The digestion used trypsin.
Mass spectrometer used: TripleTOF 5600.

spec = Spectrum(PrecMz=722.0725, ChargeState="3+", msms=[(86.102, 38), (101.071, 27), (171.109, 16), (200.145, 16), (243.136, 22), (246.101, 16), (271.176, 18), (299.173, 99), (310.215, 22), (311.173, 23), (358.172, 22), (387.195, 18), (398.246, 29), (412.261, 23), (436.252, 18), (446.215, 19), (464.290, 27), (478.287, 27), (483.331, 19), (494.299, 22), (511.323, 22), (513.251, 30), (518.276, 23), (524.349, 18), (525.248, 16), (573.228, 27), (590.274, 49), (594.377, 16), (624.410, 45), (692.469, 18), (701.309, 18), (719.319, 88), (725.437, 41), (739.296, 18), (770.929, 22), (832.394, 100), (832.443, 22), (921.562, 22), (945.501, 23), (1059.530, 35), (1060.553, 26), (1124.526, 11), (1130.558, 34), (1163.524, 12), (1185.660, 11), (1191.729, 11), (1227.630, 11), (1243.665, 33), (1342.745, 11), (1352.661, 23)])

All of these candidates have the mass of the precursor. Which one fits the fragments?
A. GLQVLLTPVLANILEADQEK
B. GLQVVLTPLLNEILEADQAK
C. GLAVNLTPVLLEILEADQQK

Chosen: A (GLQVLLTPVLANILEADQEK).

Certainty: confident, 99%
Fragment ions: 832.394: y7, 299.173: b3, 719.319: y6, 590.274: y5, 624.410: b6, 1059.530: y9, 1130.558: y10, 1243.665: y11, 398.246: b4, 101.071: Imm-Q, 945.501: y8, 494.299: b5-NH3, 921.562: b9, 243.136: int. LE, 310.215: int. PVL, 511.323: b5, 770.929: y14++, 483.331: a5, 271.176: a3, 701.309: y6-H2O, 1342.745: y12